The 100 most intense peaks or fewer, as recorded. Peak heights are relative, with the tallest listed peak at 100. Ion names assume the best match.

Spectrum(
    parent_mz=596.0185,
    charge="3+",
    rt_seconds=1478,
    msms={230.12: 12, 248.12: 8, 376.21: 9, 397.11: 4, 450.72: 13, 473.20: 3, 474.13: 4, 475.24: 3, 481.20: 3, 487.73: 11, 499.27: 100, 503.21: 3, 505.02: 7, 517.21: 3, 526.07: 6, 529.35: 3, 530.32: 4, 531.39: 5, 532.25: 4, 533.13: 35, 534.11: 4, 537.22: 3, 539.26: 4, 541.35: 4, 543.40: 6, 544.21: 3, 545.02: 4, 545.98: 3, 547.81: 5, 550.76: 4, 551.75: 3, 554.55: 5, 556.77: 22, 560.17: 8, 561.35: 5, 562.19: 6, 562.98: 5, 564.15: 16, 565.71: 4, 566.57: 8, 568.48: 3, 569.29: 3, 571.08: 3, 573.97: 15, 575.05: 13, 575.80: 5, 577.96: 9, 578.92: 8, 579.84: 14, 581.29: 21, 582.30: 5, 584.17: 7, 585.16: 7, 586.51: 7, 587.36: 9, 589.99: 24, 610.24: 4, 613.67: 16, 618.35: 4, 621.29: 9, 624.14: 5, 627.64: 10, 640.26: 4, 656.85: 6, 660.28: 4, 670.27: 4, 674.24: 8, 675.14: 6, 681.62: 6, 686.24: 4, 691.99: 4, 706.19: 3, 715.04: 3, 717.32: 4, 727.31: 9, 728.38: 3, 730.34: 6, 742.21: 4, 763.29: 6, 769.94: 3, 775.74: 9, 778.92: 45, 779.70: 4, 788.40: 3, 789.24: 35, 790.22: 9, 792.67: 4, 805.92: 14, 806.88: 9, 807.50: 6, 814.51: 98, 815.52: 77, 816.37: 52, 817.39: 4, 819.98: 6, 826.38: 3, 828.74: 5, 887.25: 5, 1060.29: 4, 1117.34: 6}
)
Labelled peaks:
- y1, 376.21
- y4++, 499.27
- y2, 539.26
- y5++, 556.77
- b6++, 573.97
- parent-H2O+++, 589.99
- y6++, 621.29
- b4, 674.24
- b5, 789.24
- b5 iso1, 790.22
Proposed peptide: [+229.1629]-PFAEDK[+229.1629]TYK[+229.1629]
Confidence: 99%
Other contenders: none
Modifications: a TMT 6/10/11-plex tag on the N-terminus, a TMT 6/10/11-plex tag on K6 and a TMT 6/10/11-plex tag on K9; Molecular formula: C75[13C]12H135N14[15N]3O22; Monoisotopic mass: 1785.0281 Da; Bond coverage: 6 of 8; Species: Homo sapiens; Measured neutral mass: 1785.034 Da

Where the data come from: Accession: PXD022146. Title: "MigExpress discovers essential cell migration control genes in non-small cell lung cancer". The origin of the sample is Homo sapiens. Experimental condition: material: cultured cells (cell lysate); medium: RPMI with 10% FBS. Proteins were subjected to digestion with trypsin. MS instrument: Orbitrap Fusion Lumos | fragmentation: CID. Fragment masses are of low resolution, good to about 0.5 m/z.